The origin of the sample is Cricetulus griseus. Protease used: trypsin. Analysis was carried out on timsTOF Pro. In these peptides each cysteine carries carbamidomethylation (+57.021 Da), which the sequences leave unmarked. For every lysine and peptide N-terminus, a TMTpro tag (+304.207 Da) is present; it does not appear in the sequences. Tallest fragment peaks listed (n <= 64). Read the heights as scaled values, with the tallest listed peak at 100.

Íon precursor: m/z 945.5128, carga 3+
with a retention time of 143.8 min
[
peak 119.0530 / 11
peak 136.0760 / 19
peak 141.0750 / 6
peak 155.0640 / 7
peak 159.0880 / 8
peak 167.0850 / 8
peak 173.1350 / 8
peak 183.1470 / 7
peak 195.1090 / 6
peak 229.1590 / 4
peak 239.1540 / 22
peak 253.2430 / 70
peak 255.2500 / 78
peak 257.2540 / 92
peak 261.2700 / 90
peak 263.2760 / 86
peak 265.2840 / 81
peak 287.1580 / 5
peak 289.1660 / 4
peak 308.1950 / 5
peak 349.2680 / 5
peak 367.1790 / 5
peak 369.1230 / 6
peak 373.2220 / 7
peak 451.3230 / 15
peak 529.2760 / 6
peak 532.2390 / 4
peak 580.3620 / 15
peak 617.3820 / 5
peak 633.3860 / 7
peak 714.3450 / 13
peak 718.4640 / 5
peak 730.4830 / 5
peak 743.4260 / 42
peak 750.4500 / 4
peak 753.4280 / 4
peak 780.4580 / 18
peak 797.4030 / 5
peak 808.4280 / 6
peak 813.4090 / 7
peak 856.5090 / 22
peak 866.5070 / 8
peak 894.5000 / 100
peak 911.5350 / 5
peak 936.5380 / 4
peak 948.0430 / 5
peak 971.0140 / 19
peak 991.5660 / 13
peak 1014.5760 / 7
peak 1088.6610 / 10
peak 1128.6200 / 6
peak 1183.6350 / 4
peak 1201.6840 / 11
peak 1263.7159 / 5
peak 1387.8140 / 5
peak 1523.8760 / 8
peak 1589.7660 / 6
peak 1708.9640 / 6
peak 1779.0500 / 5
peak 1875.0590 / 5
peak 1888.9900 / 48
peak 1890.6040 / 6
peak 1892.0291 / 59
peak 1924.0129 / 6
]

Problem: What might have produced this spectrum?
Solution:
- NLTFNPPIYGADVNGTLYEK [near certain]

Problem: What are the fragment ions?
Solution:
136.0760  imm(Y)
308.1950  internal-PPI
451.3230  y1+
580.3620  y2+
633.3860  b3+
743.4260  y3+
780.4580  b4+
856.5090  y4+
866.5070  a5+
894.5000  b5+
971.0140  y15++
1014.5760  y6+
1128.6200  y7+
1201.6840  b8+
1924.0129  y15-NH3+

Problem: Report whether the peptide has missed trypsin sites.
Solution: The peptide contains none.

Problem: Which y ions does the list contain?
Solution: y1, y2, y3, y4, y6, y7 and y15.

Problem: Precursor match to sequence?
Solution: Calculation gives m/z 945.5122, hence an error of +0.6 ppm.